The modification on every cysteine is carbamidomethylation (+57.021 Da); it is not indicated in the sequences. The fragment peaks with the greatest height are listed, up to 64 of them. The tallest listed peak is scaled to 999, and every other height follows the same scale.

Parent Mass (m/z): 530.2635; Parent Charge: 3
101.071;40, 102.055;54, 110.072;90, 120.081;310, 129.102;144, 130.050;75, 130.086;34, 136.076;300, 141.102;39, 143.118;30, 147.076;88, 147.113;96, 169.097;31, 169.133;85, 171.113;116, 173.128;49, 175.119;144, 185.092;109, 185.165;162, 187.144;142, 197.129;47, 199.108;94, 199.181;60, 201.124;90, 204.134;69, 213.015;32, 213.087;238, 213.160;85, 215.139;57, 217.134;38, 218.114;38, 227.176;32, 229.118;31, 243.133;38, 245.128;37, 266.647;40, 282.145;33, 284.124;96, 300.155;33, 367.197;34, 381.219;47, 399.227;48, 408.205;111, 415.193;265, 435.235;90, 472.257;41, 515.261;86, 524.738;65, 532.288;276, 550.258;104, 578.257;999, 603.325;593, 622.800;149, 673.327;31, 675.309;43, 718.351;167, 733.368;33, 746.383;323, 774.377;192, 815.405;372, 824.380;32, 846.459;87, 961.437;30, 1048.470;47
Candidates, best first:
1. REEYPVPDAPPYR	0.99
Molecular formula: C72H105N19O22 | Calculated mass: 1587.7682 Da | Share of listed intensity explained: 63% | Bond coverage: 9 of 12 | Neutral mass: 1587.769 Da | Residues whose order the peaks leave open: R1-E3, P11-Y12
Labelled peaks: immonium E (102.055); immonium Y (136.076); internal AP-CO (141.102); internal AP (169.097); internal PV-CO (169.133); y1 (175.119); internal PD-CO (185.092); internal PV (197.129); internal PD (213.087); y4(2+) (266.647); internal PDA (284.124); y7(2+) (408.205); b3 (415.193); y3 (435.235); y4-NH3 (515.261); y4 (532.288); a4 (550.258); b4 (578.257); y5 (603.325); b5 (675.309); y6 (718.351); a6 (746.383); b6 (774.377); y7 (815.405)
Apparently also in the isolation window: FPTPVSHNDDLYGK, charge 3, m/z 530.59; its peaks: y1 (147.113); y2 (204.134); b2 (245.128); y3 (367.197); y7 (824.380); y8 (961.437); y9 (1048.470)

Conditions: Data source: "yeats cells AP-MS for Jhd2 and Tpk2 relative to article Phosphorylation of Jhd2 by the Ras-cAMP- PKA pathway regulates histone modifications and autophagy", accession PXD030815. Taxon: Saccharomyces cerevisiae. Conditions of this sample: material: affinity-purified protein complexes from cell lysate; medium: YPD rich medium; time: grown to OD600 1.0; extract: anti-FLAG or IgG bead affinity purification, on-bead trypsin digest. Digestion protease: trypsin. Spectra were recorded on Q Exactive HF using HCD fragmentation.